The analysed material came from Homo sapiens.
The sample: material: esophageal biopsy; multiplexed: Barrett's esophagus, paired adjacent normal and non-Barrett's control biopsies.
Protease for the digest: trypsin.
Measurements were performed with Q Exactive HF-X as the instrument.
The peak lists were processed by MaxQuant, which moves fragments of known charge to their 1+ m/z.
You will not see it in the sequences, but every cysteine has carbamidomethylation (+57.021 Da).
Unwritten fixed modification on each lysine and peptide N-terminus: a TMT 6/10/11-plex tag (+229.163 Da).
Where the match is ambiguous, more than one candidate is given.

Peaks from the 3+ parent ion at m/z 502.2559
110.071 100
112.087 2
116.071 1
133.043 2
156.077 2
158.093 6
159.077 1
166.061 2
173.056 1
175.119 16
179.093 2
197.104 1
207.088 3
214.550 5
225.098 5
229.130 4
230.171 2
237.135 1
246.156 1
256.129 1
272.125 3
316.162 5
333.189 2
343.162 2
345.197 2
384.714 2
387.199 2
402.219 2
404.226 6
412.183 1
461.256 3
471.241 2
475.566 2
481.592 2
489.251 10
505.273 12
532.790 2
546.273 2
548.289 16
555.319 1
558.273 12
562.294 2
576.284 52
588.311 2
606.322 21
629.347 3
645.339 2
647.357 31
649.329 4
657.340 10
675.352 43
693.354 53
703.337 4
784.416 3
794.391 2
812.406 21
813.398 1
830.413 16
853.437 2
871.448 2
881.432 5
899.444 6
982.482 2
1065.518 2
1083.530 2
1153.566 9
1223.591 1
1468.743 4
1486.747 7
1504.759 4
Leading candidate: DGSSVHSTTASAR
How sure: 99%
Not ruled out: n/a
Molecular formula: C57[13C]4H102N19[15N]O24 | Calculated mass: 1503.7480 Da | Bond coverage: 12 of 12 | Residues whose order the peaks leave open: none
Fragment ions:
110.071	imm(H)
112.087	imm(R-NH3)
158.093	y1-NH3
159.077	AS internal
175.119	y1
197.104	HS-CO internal
207.088	HS-H2O internal
225.098	HS internal
229.130	y2-NH3
230.171	cleaved tag
237.135	VH internal
246.156	y2
316.162	y3-NH3
333.189	y3
345.197	b1
387.199	y4-NH3
402.219	b2
404.226	y4
461.256	a3
471.241	b3-H2O
489.251	b3
505.273	y5
548.289	a4
558.273	b4-H2O
576.284	b4
588.311	y6-H2O
606.322	y6
647.357	a5
657.340	b5-H2O
675.352	b5
693.354	y7
784.416	a6
812.406	b6
830.413	y8
871.448	a7
881.432	b7-H2O
899.444	b7
982.482	b8-H2O
1083.530	b9-H2O
1504.759	parent